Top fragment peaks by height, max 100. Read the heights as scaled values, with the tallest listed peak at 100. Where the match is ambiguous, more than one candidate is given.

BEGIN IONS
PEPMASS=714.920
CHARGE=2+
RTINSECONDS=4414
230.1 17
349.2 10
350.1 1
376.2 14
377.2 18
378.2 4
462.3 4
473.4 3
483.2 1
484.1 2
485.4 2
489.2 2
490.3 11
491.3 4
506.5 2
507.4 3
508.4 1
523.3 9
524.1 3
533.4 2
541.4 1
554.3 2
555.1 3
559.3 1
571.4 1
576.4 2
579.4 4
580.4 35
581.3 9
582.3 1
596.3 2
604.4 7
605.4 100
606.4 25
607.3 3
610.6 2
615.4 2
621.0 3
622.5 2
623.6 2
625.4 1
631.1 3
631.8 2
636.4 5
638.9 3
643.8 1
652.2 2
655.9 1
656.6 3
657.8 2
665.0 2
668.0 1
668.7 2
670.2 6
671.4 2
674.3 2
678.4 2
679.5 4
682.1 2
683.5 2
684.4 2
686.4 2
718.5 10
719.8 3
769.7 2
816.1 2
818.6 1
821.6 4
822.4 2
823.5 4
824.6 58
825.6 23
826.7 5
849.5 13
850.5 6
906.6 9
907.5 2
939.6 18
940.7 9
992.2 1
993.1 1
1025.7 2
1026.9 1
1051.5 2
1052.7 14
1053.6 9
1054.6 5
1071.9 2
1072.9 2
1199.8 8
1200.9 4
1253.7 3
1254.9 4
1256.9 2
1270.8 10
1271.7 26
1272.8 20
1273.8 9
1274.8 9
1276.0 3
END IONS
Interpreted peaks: 349.2 = a1 | 376.2 = y1 | 377.2 = b1 | 378.2 = b1 M+1 | 462.3 = a2 | 490.3 = b2 | 491.3 = b2 M+1 | 523.3 = y2 | 524.1 = y2 M+1 | 580.4 = y3 | 581.3 = y3 M+1 | 605.4 = b3 | 606.4 = b3 M+1 | 718.5 = b4 | 821.6 = a5 | 824.6 = y5 | 825.6 = y5 M+1 | 849.5 = b5 | 850.5 = b5 M+1 | 906.6 = b6 | 907.5 = b6 M+1 | 939.6 = y6 | 940.7 = y6 M+1 | 1052.7 = y7 | 1053.6 = b7 | 1054.6 = b7 M+1
Best candidate: [TMT6plex]-FLDLMGFK[TMT6plex] [0.99]
Modifications: a TMT 6/10/11-plex tag on the N-terminus and a TMT 6/10/11-plex tag on K8; Elemental formula: C63[13C]8H111N11[15N]2O15S; Theoretical neutral mass: 1427.8252 Da; Share of listed intensity explained: 62%; Bonds covered: 7 of 7; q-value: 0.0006; Protein match: SAP domain-containing protein (PECAL_5P16960, A0A8J2SVI2); Residues: 614-621; Protein's organism: Pelagomonas calceolata

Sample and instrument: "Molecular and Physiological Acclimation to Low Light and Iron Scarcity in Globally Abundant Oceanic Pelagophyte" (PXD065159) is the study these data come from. This one is from Pelagomonas calceolata. The sample: strain: CCMP1756; material: cells; medium: Aquil synthetic seawater; mixed conditions: iron replete, deplete and resupply at high and low light, day and night, plus pooled reference; fraction: 4. Proteolytic enzyme: trypsin. Precursors were fragmented using CID; instrument: LTQ Orbitrap Velos. Expect fragment mass errors of up to 0.5 m/z.